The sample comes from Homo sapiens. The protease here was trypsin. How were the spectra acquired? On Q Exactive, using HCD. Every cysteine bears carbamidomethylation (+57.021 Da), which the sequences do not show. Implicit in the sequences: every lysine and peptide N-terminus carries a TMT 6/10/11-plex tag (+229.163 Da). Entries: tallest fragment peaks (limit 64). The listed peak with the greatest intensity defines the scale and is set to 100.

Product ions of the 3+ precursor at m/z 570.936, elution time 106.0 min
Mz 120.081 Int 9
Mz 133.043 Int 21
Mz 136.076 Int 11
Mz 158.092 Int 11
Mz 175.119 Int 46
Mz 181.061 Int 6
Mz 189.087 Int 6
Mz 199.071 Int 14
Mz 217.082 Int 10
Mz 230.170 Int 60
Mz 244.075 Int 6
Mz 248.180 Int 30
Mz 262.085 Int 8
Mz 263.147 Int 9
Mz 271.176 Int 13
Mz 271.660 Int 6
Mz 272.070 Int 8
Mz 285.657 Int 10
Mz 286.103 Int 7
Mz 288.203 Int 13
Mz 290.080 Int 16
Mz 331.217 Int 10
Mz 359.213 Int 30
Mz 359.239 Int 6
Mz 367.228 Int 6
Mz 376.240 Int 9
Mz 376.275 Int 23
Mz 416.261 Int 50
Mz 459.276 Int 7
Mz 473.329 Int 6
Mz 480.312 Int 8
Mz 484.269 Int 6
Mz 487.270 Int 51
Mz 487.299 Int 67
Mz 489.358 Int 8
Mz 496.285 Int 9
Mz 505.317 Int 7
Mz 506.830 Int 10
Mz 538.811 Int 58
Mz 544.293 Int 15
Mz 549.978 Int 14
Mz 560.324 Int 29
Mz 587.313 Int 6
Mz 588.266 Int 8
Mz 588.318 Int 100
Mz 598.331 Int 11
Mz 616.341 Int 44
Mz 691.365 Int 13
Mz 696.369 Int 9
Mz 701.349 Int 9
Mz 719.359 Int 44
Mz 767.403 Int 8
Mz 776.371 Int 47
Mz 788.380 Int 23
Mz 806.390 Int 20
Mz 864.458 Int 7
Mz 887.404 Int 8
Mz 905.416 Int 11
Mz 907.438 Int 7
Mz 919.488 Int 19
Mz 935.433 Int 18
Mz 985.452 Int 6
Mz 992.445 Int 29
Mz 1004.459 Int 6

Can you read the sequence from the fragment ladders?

A precursor at m/z 570.936 with charge 3+ means a neutral mass of 1709.786 Da.

y series, read from the C-terminus, starting from water plus a proton (19.018):
y1 175.119: +156.101 = R
y2 288.203: +113.084 = L/I
y3 359.239: +71.036 = A
y4 416.261: +57.022 = G
y5 487.299: +71.038 = A
y6 616.341: +129.042 = E
y7 776.371: +160.030 = C(+57.02)
y8 905.416: +129.045 = E
y9 992.445: +87.029 = S
Beyond the last y ion, up to the whole peptide (MH+): 718.35 = a gap, not read here

Start at 1.007 (a proton) and follow the b series from the N-terminus:
b1 359.213: +358.206 = E with the terminal +229.16
b2 487.270: +128.057 = Q
b3 588.318: +101.048 = T
b4 719.359: +131.041 = M
b5 806.390: +87.031 = S
b6 935.433: +129.043 = E

The peptide assignment is EQTMSECEAGALR, for which the calculated mass is 1709.792 Da. The steps do not tell L from I, so the letters chosen there are not shown by the ladders.

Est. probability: 99%
Annotation:
* 133.043 = imm C(cam)
* 158.092 = y1-NH3+
* 175.119 = y1+
* 189.087 = int(SE-CO)
* 199.071 = int(SE-H2O)
* 217.082 = int(SE)
* 230.170 = whole tag
* 262.085 = int(EC-CO)
* 271.176 = y2-NH3+
* 272.070 = int(EC-H2O)
* 288.203 = y2+
* 290.080 = int(EC)
* 331.217 = a1+
* 359.213 = b1+
* 359.239 = y3+
* 416.261 = y4+
* 459.276 = a2+
* 487.270 = b2+
* 487.299 = y5+
* 560.324 = a3+
* 588.318 = b3+
* 598.331 = y6-H2O+
* 616.341 = y6+
* 691.365 = a4+
* 701.349 = b4-H2O+
* 719.359 = b4+
* 776.371 = y7+
* 788.380 = b5-H2O+
* 806.390 = b5+
* 887.404 = y8-H2O+
* 905.416 = y8+
* 907.438 = a6+
* 935.433 = b6+
* 992.445 = y9+